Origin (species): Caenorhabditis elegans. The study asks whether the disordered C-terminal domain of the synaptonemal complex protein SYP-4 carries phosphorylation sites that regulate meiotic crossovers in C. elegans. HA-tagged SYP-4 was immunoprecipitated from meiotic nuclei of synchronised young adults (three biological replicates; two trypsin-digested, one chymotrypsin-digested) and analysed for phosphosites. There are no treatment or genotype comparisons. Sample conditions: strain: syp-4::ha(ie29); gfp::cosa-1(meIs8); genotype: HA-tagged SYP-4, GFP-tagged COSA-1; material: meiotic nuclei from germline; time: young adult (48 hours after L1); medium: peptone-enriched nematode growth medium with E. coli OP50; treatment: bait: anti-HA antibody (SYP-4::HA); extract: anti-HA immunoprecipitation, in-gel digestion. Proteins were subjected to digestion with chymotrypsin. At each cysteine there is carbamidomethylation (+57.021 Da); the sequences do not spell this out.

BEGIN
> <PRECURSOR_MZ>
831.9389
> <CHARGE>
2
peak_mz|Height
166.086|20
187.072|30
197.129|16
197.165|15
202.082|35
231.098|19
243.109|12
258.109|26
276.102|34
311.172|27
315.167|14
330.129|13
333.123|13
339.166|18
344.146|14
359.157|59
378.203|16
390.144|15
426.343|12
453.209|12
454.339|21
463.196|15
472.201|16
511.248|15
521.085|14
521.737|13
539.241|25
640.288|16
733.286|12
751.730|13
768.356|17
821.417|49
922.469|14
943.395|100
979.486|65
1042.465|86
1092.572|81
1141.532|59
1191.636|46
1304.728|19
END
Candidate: TEQIVIGTPGITRDY (0.99)
Formula: C73H119N19O25
Monoisotopic mass: 1661.8625 Da
Share of listed intensity explained: 33%
Cleavages seen: 8 of 14
Protein: RNA helicase (ddx-19, Q22308)
Taxon: Caenorhabditis elegans
Neutral mass: 1661.863 Da
Order not fixed by the main ion series: T1-E2, P9-T12, R13-Y15
Peak labels:
| m/z | ion |
|---|---|
| 231.098 | b2 |
| 359.157 | b3 |
| 453.209 | y3 |
| 821.417 | y7 |
| 922.469 | y8 |
| 979.486 | y9 |
| 1092.572 | y10 |
| 1191.636 | y11 |
| 1304.728 | y12 |